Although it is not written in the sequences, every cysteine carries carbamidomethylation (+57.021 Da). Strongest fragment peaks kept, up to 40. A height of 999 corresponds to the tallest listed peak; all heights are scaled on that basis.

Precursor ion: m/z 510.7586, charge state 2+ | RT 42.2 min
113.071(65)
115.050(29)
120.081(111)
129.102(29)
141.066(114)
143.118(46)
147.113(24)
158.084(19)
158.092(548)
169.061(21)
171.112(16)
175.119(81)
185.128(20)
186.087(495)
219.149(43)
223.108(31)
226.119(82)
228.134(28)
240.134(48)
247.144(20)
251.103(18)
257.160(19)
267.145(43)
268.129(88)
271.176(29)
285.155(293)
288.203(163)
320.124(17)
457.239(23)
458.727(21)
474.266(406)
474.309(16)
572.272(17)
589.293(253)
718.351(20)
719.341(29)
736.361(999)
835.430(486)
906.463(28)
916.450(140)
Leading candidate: NAVFDGELR
Confidence in the match: 99%
Calculated mass: 1019.5036 Da
Precursor mass error: -0.9 ppm
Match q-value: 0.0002
Neutral mass: 1019.503 Da
Peptide ends: one end was not made by the enzyme
Fragment assignments:
113.071(65) n/a
115.050(29) n/a
120.081(111) imm(F)
129.102(29) n/a
141.066(114) n/a
143.118(46) int(AV-CO)
147.113(24) n/a
158.084(19) n/a
158.092(548) a2
169.061(21) b2-NH3
171.112(16) int(AV)
175.119(81) y1
185.128(20) n/a
186.087(495) b2
219.149(43) int(VF-CO)
223.108(31) n/a
226.119(82) n/a
228.134(28) n/a
240.134(48) n/a
247.144(20) int(VF)
251.103(18) n/a
257.160(19) a3
267.145(43) b3-H2O
268.129(88) b3-NH3
271.176(29) y2-NH3
285.155(293) b3
288.203(163) y2
320.124(17) int(FDG)
457.239(23) y4-NH3
458.727(21) n/a
474.266(406) y4
474.309(16) n/a
572.272(17) y5-NH3
589.293(253) y5
718.351(20) y6-H2O
719.341(29) y6-NH3
736.361(999) y6
835.430(486) y7
906.463(28) y8
916.450(140) n/a

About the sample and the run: Experimental condition: organism: Glycine max; material: soybean protein isolate; extract: alkaline extraction, acid precipitation, soluble at pH 7.2, ultrafiltration 3 kDa. The enzyme used for digestion was trypsin. Instrument and fragmentation method: Orbitrap Exploris 480, HCD.